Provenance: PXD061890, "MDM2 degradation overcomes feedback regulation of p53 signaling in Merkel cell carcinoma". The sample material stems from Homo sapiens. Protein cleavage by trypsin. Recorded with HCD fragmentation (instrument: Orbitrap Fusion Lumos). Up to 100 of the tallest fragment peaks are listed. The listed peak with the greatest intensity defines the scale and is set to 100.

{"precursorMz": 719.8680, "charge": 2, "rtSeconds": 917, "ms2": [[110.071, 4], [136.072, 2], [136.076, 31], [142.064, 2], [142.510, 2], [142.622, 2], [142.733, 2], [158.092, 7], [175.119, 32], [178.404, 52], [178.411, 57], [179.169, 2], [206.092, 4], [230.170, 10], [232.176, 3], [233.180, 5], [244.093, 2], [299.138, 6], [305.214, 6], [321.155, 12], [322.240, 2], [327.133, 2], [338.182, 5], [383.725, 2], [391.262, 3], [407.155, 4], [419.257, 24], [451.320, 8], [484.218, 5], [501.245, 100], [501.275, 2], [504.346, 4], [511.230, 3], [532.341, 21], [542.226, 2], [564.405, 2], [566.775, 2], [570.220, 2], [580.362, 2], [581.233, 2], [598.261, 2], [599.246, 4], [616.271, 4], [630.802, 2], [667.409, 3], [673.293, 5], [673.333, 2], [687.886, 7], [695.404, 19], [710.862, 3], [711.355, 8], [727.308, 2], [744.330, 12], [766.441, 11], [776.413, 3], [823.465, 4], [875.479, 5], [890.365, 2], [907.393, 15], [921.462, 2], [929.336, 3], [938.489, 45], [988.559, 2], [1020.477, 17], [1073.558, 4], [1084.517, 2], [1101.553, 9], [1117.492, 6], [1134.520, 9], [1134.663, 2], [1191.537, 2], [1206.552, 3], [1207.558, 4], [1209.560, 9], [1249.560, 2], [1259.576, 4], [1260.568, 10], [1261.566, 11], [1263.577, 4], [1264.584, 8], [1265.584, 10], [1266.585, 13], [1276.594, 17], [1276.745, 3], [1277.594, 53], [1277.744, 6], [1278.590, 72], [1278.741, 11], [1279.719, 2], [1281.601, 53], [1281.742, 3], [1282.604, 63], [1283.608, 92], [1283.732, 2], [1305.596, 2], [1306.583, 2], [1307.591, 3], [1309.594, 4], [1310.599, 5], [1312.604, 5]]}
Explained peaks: 175.119 -> y1, 338.182 -> y2, 501.245 -> y3, 616.271 -> y4, 673.293 -> y5, 744.330 -> y6, 907.393 -> y7, 1020.477 -> y8, 419.257 -> b1, 532.341 -> b2, 695.404 -> b3, 766.441 -> b4, 823.465 -> b5, 938.489 -> b6, 1101.553 -> b7, 158.092 -> y1-NH3, 321.155 -> y2-NH3, 484.218 -> y3-NH3, 598.261 -> y4-H2O, 599.246 -> y4-NH3, 727.308 -> y6-NH3, 890.365 -> y7-NH3, 921.462 -> b6-NH3, 1084.517 -> b7-NH3, 391.262 -> a1, 504.346 -> a2, 667.409 -> a3, 1073.558 -> a7, 710.862 -> p-H2O^2, 711.355 -> p-NH3^2, 244.093 -> internal-AGD, 407.155 -> internal-YAGD, 136.076 -> imm. Y, 305.214 -> intact tag
Top hit: (+304.21)-NLYAGDYYR
Est. probability: 99%
From protein: Epithelial discoidin domain-containing receptor 1 (DDR1, Q08345)